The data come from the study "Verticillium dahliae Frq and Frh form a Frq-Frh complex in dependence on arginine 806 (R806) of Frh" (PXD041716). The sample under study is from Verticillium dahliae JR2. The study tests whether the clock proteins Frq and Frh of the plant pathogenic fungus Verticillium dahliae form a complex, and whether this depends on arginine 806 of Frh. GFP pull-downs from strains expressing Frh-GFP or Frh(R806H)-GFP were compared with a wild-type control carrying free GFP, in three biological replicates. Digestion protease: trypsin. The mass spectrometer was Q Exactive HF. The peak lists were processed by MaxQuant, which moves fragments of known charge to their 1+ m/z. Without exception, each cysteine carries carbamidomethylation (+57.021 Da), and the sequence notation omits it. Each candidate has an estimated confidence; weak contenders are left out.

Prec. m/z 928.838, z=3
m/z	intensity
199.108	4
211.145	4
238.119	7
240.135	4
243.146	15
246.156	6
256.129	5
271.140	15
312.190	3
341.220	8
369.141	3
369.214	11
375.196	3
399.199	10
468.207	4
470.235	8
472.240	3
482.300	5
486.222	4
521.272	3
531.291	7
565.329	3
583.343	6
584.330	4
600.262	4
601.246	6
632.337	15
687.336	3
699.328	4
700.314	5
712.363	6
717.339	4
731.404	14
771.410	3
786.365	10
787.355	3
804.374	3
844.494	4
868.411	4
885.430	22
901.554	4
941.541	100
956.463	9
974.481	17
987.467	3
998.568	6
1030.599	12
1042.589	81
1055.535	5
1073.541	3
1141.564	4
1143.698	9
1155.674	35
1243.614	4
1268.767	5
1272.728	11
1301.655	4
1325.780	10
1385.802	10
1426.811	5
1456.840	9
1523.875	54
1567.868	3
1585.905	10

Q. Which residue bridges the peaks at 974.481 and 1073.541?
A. Peak-to-peak difference 99.060; matches valine (V), residue mass 99.068.

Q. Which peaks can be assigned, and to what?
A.
- y2, 246.156
- y3, 375.196
- y5, 531.291
- y6, 632.337
- y7, 731.404
- y8, 844.494
- y9, 941.541
- y10, 1042.589
- y11, 1155.674
- y12, 1268.767
- y13, 1325.780
- y15, 1523.875
- b7, 717.339
- b8, 804.374
- b10, 974.481
- b11, 1073.541
- b5-NH3, 486.222
- b6-H2O, 600.262
- b6-NH3, 601.246
- b7-H2O, 699.328
- b7-NH3, 700.314
- b8-H2O, 786.365
- b8-NH3, 787.355
- b9-H2O, 885.430
- b10-H2O, 956.463
- b11-H2O, 1055.535
- b13-H2O, 1243.614
- int(TP), 199.108
- int(PI), 211.145
- int(PTG-H2O), 238.119
- int(PTG), 256.129
- int(ITP), 312.190
- int(PTGL), 369.214
- int(PTGLI), 482.300
- int(PTGLIT), 583.343

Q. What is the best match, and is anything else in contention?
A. QSSTVDVSVAVSTPTGLITPIVTGVEAR
ID confidence: 0.99

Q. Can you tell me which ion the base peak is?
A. The ion y9 accounts for m/z 941.541: the last 9 residues (PIVTGVEAR), charge 1+.

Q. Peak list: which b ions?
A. b7, b8, b10 and b11.

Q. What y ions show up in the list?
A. y2, y3, y5, y6, y7, y8, y9, y10, y11, y12, y13 and y15.